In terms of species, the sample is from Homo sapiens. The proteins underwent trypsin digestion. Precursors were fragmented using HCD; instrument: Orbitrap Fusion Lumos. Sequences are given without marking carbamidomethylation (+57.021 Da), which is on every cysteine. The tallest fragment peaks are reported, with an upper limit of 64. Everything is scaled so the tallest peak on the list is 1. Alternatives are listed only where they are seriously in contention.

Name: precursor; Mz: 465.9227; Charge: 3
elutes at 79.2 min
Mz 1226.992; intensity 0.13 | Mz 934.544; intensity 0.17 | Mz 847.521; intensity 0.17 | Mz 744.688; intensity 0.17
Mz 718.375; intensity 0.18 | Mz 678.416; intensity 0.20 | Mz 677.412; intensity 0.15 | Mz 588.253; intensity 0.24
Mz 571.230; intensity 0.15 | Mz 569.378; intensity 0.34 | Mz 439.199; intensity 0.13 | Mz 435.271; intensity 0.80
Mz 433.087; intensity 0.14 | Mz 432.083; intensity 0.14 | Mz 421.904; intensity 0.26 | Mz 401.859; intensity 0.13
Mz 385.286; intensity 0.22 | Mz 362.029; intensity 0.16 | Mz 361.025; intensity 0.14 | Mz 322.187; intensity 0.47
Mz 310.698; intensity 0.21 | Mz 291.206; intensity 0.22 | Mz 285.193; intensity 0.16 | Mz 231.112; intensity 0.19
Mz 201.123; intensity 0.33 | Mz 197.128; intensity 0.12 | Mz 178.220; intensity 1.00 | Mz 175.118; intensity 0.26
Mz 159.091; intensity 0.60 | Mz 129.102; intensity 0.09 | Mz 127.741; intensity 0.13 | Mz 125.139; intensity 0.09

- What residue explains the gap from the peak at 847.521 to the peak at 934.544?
  Observed difference: 87.023. Matching residue: serine (S). Residue mass: 87.032.

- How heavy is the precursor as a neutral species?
  In daltons, 1394.746, from (m/z − 1.00728) × 3.

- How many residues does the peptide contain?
  The peptide has 10 residues.

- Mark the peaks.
  y1 at 175.12 | y2 at 322.19 | y3 at 435.27 | y4 at 677.41 | y6 at 847.52 | y7 at 934.54 | b5-H2O at 588.25 | imm W at 159.09

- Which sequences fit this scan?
  QFWSGLK[GG]LFR
Match probability: 99%

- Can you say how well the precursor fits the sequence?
  The error is +0.3 ppm, given a calculated m/z of 465.9226.

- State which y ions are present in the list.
  y1, y2, y3, y4, y6 and y7.

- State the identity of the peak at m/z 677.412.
  m/z 677.412, ion y4, the last 4 residues (KLFR), charge 1+.